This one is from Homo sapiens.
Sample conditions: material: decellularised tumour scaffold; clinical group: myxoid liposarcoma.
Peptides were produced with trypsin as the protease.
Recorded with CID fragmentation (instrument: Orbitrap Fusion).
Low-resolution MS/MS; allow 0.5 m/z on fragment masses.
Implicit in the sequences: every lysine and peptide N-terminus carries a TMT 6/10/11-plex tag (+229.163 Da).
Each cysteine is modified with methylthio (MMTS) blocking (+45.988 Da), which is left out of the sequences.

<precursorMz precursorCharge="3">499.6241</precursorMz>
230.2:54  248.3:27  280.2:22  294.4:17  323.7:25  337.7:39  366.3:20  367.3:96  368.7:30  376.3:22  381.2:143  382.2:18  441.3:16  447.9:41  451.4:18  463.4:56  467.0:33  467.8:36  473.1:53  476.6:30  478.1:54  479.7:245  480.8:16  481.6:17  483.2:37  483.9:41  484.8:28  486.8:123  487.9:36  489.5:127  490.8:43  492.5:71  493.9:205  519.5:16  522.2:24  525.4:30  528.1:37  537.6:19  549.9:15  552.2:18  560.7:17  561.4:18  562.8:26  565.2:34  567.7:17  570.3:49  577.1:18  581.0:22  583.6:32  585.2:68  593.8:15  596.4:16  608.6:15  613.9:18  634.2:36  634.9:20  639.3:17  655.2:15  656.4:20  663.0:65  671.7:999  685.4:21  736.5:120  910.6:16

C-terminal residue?
Lysine [K].

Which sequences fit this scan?
KSSPNCK
Probability correct: 0.98

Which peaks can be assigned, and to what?
y4²⁺ 368.7, y1 376.3, b3²⁺ 381.2, b5²⁺ 486.8, precursor-H2O³⁺ 493.9, y2 525.4, y4 736.5

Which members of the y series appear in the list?
y1, y2 and y4.

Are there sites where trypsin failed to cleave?
1 missed: after K1.